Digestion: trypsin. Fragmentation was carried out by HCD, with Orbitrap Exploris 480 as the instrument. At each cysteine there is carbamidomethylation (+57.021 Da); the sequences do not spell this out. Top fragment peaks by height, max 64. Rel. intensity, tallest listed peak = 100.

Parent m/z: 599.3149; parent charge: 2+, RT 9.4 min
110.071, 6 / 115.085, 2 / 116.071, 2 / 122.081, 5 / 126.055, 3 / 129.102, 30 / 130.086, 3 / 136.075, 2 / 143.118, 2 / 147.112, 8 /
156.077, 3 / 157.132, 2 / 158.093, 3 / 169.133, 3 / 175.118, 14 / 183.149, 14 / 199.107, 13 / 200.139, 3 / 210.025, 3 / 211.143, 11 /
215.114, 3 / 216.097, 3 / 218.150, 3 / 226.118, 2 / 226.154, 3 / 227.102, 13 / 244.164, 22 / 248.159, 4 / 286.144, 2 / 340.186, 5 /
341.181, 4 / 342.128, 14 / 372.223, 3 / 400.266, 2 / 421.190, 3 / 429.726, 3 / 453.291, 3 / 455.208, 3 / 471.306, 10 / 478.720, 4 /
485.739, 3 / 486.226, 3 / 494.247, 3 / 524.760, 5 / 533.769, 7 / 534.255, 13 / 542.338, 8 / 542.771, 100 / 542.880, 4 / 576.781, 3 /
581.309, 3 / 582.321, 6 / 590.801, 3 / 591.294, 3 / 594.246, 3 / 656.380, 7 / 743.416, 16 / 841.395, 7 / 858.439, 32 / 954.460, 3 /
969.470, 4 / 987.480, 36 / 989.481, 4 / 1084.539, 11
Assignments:
147.11: y1 +K
244.16: y2 +P
400.27: y3 +R
471.31: y4 +A
542.34: y5 +A
656.38: y6 +N
743.42: y7 +S
858.44: y8 +D
429.73: y8^2
987.48: y9 +E
494.25: y9^2
1084.54: y10 +P
542.77: y10^2
211.14: b2 +LP
340.19: b3 +E
455.21: b4 +D
954.46: b9
129.10: y1-18
130.09: y1-17
226.15: y2-18
453.29: y4-18
969.47: y9-18
485.74: y9-17^2
533.77: y10-18^2
534.26: y10-17^2
183.15: a2
590.80: p-17^2
199.11: int(PE-28)
227.10: int(PE)
342.13: int(PED)
Possible sequences:
#1 LPEDSNAARPK, probability 0.99
Mods: none; Precursor error: +0.2 ppm; Bond coverage: 10 of 10; Precursor neutral mass: 1196.615 Da; Residues the ladder does not order: none